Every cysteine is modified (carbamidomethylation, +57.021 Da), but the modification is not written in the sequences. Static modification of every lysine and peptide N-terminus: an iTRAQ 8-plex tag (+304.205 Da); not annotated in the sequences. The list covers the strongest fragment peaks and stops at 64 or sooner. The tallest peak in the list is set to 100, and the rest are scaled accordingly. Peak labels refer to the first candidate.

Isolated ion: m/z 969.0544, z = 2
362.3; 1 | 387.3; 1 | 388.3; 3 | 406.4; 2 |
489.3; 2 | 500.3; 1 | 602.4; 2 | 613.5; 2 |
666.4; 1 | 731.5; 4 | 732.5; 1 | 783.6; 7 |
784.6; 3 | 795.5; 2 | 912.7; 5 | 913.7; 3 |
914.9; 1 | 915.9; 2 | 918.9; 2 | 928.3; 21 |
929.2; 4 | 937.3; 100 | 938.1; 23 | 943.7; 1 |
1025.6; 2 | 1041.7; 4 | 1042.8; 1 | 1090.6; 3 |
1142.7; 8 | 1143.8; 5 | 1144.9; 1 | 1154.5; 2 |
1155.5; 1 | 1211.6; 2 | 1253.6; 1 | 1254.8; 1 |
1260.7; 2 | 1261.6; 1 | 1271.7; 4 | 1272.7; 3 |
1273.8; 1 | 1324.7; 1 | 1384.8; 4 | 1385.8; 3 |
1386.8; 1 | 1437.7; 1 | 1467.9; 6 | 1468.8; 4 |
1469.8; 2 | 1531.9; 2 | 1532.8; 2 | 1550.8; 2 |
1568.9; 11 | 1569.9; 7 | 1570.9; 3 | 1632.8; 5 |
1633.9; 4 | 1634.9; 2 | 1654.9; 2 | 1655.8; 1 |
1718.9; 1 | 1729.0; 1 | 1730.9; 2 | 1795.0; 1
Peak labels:
387.3 → y3 +LVR
613.5 → y5 +LL
783.6 → y7 +GI
912.7 → y8 +E
1041.7 → y9 +E
1142.7 → y10 +T
1271.7 → y11 +E
1384.8 → y12 +L
1531.9 → y13 +M(+15.99)
406.4 → b1 +T
795.5 → b4 +M(+15.99)LE
1211.6 → b8
1324.7 → b9 +I
784.6 → y7 isotope
913.7 → y8 isotope
1042.8 → y9 isotope
1143.8 → y10 isotope
1272.7 → y11 isotope
1385.8 → y12 isotope
Suggested sequence: TM(+15.99)LETEEGILLLVR, strong
Modifications: oxidation on M2
Calculated monoisotopic mass: 1936.0858 Da
Precursor mass error: +4.4 ppm
Explained intensity: 21%
Backbone bonds with an ion: 10 of 13
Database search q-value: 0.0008
Observed mass: 1936.094 Da
Residues whose order the peaks leave open: L12-R14

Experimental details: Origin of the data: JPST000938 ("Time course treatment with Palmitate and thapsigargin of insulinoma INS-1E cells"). Taxon: Rattus rattus. Sample conditions: material: INS-1E insulinoma cells; strain: INS-1E. The protease used was trypsin. Fragment spectra were generated by CID and measured on LTQ Orbitrap Velos. Low-resolution MS/MS; allow 0.5 m/z on fragment masses.